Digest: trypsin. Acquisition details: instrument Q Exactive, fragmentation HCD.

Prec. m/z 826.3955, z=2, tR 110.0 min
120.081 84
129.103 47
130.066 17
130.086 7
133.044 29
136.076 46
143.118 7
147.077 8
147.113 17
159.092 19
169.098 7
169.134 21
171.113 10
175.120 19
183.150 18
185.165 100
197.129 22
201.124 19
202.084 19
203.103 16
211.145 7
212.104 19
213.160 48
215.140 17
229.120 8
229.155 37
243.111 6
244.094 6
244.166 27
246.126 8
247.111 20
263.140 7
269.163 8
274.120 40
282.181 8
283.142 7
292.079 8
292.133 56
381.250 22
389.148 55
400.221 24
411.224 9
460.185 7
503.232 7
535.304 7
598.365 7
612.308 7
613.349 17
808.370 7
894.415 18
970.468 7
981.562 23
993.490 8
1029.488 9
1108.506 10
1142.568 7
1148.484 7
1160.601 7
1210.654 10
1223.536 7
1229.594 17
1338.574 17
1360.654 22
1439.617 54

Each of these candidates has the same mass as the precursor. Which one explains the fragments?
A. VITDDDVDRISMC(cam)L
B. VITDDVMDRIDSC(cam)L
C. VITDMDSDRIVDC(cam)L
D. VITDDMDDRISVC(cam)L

A
Matches (b and y ions) = 12 for A, 7 for B, 6 for C and 7 for D.

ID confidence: confident
Assigned peaks: 133.044 -> imm C(cam), 185.165 -> a2, 213.160 -> b2, 274.120 -> y2-H2O, 292.133 -> y2, 411.224 -> b4-H2O, 894.415 -> y7, 993.490 -> y8, 1029.488 -> b9, 1108.506 -> y9, 1142.568 -> b10, 1223.536 -> y10, 1229.594 -> b11, 1338.574 -> y11, 1360.654 -> b12, 1439.617 -> y12